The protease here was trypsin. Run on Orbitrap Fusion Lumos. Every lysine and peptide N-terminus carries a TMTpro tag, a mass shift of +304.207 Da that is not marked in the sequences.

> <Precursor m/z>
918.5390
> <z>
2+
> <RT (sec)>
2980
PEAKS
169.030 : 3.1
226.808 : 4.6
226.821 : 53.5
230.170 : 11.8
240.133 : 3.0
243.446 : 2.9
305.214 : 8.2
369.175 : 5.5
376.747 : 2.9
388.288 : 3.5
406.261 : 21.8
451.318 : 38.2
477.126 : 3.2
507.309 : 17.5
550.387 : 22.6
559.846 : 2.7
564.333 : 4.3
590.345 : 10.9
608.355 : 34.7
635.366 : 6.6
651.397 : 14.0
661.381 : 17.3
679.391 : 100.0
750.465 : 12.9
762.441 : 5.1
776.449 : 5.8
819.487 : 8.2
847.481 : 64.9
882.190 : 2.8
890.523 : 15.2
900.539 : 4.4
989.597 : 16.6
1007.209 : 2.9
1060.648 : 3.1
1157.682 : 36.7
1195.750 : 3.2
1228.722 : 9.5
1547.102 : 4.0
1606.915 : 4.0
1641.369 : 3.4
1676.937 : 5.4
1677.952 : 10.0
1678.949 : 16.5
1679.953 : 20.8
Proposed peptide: TTTAPAAPAAEVK
Confidence: 0.99
Runners-up: none found
PTMs: only the fixed ones | Calculated monoisotopic mass: 1835.0650 Da | Bonds covered: 9 of 12 | Protein's organism: Bdellovibrio bacteriovorus | Precursor neutral mass: 1835.063 Da | Cleavage: one end was not made by the enzyme | Order taken from the database: A7-A9, A10-E11
Peak labels: int(APA) (240.133), whole tag (305.214), int(PAAE) (369.175), b1 (406.261), y1 (451.318), b2 (507.309), y2 (550.387), b3-H2O (590.345), b3 (608.355), a4 (651.397), b4-H2O (661.381), b4 (679.391), y4 (750.465), b5 (776.449), a6 (819.487), b6 (847.481), y6-H2O (900.539), y7 (989.597), y9 (1157.682), y10 (1228.722)